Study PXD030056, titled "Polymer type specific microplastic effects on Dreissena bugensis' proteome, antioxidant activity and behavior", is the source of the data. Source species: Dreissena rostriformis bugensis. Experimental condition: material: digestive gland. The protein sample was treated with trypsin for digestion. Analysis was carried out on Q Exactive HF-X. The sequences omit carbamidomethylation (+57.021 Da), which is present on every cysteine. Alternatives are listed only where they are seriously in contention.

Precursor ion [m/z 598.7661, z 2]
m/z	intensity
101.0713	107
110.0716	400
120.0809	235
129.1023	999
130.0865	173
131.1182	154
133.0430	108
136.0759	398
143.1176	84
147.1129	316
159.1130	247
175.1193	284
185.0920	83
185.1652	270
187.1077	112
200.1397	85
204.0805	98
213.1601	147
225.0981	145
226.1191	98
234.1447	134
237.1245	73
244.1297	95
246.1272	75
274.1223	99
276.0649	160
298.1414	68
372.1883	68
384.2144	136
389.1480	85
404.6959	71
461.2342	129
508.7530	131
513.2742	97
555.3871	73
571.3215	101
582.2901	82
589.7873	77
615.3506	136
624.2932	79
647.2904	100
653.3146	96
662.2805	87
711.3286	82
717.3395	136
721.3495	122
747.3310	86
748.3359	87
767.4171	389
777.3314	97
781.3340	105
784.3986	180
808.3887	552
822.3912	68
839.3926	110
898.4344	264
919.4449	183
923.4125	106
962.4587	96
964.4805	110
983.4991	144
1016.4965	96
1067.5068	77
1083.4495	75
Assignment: ICDPSYAQDK
Chance of being right: 99%
Chemical formula: C50H77N13O19S | Monoisotopic mass: 1195.5179 Da | Error: -0.2 ppm | Share of listed intensity explained: 37% | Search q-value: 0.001
Assigned peaks: y1-H2O (129.1023); y7 (808.3887); Y immonium (136.0759); y1 (147.1129); y1-NH3 (130.0865); y4 (461.2342); C(cam) immonium (133.0430); Q immonium (101.0713); y8 (923.4125); b2 (274.1223); y2-H2O (244.1297); int. PSYAQD (662.2805); b3 (389.1480); y6 (711.3286); y5 (624.2932); a2 (246.1272); y9 (1083.4495); y7++ (404.6959); y3-H2O (372.1883)